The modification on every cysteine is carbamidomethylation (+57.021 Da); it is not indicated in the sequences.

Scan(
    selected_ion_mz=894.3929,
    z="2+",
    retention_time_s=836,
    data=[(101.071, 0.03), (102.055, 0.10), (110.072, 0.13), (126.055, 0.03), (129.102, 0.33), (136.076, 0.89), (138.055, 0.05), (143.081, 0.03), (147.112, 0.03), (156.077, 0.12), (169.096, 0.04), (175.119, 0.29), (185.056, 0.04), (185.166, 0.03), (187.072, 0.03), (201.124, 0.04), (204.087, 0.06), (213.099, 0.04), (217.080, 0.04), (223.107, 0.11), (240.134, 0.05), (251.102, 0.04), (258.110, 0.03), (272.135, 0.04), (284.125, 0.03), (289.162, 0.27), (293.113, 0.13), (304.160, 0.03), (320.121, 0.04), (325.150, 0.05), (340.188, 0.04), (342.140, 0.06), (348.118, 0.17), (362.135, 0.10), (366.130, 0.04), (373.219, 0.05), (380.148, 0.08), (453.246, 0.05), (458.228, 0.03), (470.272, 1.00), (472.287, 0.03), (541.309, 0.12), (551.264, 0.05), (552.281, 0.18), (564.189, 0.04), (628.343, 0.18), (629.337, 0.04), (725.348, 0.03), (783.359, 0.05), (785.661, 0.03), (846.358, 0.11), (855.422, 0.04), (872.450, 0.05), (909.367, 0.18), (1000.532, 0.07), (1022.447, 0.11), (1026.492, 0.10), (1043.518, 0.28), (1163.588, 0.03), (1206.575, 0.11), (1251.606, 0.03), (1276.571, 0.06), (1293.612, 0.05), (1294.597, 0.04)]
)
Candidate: DSYESYGNSR[+0.9840]SAPPTR
Posterior probability: 0.65
Also possible: DSYESYGN[+0.9840]SRSAPPTR [0.30]
Too few site-determining ions to place the modification firmly.
Precursor neutral mass: 1786.771 Da
Labelled peaks (first sequence): y4 = 470.27, imm. Y = 136.08, y1 = 175.12, y10 = 1043.52, y6 = 628.34, b3-H2O = 348.12, int(YE) = 293.11, y5 = 541.31, y11 = 1206.58, int(SY-CO) = 223.11, y10-NH3 = 1026.49, int(SYE-H2O) = 362.14, imm. E = 102.06, int(SYE) = 380.15, y12-NH3 = 1276.57, y12 = 1293.61, y3 = 373.22, y8 = 872.45, y4-NH3 = 453.25, int(AP) = 169.10, b3 = 366.13, int(SY) = 251.10, b2-H2O = 185.06, int(ES) = 217.08, y8-NH3 = 855.42, b5-H2O = 564.19

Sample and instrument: Sample: Homo sapiens. Sample details: run type: fraction series; material: post-mortem brain tissue; clinical group: dementia; fraction: ERLIC fraction 12. Protease for the digest: trypsin. Fragmented using HCD.